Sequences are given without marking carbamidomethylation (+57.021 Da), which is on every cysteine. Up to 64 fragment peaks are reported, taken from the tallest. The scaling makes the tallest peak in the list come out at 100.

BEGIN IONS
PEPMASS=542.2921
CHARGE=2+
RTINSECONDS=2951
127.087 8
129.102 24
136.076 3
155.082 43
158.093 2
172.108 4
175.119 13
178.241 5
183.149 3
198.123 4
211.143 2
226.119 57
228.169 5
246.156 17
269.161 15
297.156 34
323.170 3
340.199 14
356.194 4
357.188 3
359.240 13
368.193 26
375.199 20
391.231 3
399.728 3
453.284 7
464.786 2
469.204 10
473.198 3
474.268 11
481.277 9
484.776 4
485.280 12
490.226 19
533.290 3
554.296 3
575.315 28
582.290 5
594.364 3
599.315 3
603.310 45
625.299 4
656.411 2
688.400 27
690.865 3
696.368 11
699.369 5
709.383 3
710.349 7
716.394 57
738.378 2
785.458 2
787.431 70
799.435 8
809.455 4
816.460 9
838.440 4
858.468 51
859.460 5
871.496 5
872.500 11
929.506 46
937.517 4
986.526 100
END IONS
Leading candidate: PGAAALLDEAR
How sure: 99%
Theoretical neutral mass: 1082.5720 Da
Cleavages seen: 10 of 10
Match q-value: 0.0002
Measured neutral mass: 1082.570 Da
Order taken from the database: none
Matched peaks:
175.119,y_1
246.156,y_2
375.199,y_3
490.226,y_4
603.310,y_5
716.394,y_6
787.431,y_7
858.468,y_8
929.506,y_9
986.526,y_10
155.082,b_2
226.119,b_3
297.156,b_4
368.193,b_5
481.277,b_6
594.364,b_7
709.383,b_8
158.093,y_1-NH3
357.188,y_3-H2O
473.198,y_4-NH3
699.369,y_6-NH3
127.087,a_2
198.123,a_3
269.161,a_4
340.199,a_5
453.284,a_6
533.290,parent-H2O(2+)

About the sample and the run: This sample is of Moorella thermoacetica ATCC 39073 origin. Proteins were cut into peptides with trypsin. Run on Orbitrap Fusion Lumos, fragmented with HCD.